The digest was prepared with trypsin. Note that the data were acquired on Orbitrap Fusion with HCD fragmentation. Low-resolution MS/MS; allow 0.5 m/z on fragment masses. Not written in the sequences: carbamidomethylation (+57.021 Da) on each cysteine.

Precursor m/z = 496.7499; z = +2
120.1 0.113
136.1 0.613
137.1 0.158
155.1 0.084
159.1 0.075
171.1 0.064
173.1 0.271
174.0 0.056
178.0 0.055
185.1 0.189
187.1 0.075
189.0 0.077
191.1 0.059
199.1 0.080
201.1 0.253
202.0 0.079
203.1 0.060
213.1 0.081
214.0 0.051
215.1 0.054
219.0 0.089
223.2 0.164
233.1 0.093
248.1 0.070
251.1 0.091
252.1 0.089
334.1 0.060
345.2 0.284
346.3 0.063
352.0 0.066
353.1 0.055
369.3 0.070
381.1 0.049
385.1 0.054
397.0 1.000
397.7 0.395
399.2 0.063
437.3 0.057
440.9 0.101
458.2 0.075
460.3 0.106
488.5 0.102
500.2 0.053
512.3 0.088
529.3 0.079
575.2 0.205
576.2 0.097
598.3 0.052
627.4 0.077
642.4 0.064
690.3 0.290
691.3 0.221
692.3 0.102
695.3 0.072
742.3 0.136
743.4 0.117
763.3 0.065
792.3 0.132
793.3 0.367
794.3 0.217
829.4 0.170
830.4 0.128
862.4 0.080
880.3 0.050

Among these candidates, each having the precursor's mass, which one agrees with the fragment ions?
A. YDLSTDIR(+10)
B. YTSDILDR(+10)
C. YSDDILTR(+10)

C
Compare the matched b and y ions: 3 for A, 3 for B and 7 for C.

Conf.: 0.99
Fragment annotation: 185.1 -> y1, 223.2 -> a2, 233.1 -> b2-H2O, 251.1 -> b2, 381.1 -> y3-H2O, 399.2 -> y3, 512.3 -> y4, 627.4 -> y5, 742.3 -> y6, 829.4 -> y7